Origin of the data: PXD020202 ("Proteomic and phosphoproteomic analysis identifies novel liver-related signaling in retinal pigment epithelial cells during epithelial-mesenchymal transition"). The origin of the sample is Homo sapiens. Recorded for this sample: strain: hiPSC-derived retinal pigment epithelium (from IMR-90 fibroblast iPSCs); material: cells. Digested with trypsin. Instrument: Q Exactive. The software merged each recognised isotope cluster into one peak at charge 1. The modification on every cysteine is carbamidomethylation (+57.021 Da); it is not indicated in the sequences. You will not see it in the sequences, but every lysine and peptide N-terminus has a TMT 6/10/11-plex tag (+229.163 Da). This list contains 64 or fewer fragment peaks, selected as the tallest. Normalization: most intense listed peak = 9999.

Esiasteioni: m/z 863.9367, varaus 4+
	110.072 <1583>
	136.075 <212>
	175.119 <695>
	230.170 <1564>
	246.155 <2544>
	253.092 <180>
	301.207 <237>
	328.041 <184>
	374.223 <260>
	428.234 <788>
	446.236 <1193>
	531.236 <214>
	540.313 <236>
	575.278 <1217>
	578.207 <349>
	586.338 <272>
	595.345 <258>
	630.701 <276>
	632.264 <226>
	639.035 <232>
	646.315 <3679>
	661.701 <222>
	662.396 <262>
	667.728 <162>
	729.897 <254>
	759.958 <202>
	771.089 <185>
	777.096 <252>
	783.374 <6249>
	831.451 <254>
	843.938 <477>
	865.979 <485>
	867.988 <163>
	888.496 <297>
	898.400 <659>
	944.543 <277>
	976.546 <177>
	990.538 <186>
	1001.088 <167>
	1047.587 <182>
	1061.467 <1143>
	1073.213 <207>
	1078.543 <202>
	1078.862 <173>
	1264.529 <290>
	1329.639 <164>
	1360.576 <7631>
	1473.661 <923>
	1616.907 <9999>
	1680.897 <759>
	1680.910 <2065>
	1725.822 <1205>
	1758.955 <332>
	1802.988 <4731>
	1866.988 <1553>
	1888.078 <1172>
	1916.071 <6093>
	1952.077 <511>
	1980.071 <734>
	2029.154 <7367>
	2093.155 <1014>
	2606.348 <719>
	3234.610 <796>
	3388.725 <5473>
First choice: M[+15.9949]DKEETKDWILPSDYDHAEAEAR [firm]
Modified residues: oxidation on M1
Calculated mass: 3451.7174 Da
Observed mass: 3451.718 Da
Residues whose order the peaks leave open: M1-D8, S13-D14, A20-E21
Labelled peaks:
* 110.072 = immonium H
* 136.075 = immonium Y
* 175.119 = y(1)
* 230.170 = intact tag
* 246.155 = y(2)
* 253.092 = int(DH)
* 428.234 = b(2)-CH4SO
* 446.236 = y(4)
* 531.236 = y(9)^2
* 575.278 = y(5)
* 578.207 = int(PSDYD)
* 632.264 = y(11)^2
* 646.315 = y(6)
* 783.374 = y(7)
* 898.400 = y(8)
* 990.538 = b(10)^2
* 1061.467 = y(9)
* 1360.576 = y(12)
* 1473.661 = y(13)
* 1616.907 = b(8)-CH4SO
* 1680.910 = b(8)
* 1802.988 = b(9)-CH4SO
* 1866.988 = b(9)
* 1916.071 = b(10)-CH4SO
* 1952.077 = a(10)
* 1980.071 = b(10)
* 2029.154 = b(11)-CH4SO
* 2093.155 = b(11)
* 2606.348 = b(16)-CH4SO